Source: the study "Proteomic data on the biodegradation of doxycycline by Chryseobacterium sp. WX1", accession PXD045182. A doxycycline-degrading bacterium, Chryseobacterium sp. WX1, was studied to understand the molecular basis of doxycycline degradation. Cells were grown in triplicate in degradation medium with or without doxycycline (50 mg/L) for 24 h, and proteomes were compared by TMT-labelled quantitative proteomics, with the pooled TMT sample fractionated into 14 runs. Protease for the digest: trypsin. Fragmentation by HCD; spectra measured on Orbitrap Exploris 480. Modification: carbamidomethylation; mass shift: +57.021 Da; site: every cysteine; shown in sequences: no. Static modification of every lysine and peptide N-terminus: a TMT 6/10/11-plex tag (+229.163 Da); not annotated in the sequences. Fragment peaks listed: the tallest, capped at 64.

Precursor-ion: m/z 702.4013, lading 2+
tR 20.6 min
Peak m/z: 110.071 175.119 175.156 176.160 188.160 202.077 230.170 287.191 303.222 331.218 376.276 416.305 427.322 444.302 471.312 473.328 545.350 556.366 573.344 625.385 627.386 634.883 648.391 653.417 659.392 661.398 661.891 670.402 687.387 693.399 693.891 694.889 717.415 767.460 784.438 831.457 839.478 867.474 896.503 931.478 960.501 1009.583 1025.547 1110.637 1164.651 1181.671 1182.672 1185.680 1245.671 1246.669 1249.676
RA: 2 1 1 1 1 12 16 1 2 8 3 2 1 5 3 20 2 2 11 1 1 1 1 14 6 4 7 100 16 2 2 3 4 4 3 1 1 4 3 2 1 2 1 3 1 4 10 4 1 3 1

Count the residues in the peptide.
Number of residues: 8.

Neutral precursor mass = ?
1402.788 Da, i.e. (m/z − 1.00728) × 2.

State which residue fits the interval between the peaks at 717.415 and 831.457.
The gap comes to 114.042. The residue that fits is asparagine (N), residue mass 114.043.

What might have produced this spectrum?
  TLENPM(+15.99)PK - 0.99

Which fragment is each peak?
670.402 (precursor-CH4SO++), 473.328 (y2), 687.387 (b4), 230.170 (cleaved tag), 653.417 (y4-CH4SO), 573.344 (b3), 331.218 (b1), 659.392 (a4), 444.302 (b2), 767.460 (y5-CH4SO), 717.415 (y4), 867.474 (b6-CH4SO), 376.276 (y1), 896.503 (y6-CH4SO), 784.438 (b5), 1009.583 (y7-CH4SO), 931.478 (b6), 693.399 (precursor-H2O++), 693.891 (precursor-NH3++), 545.350 (a3), 303.222 (a1), 556.366 (y3-CH4SO), 416.305 (a2), 831.457 (y5), 960.501 (y6)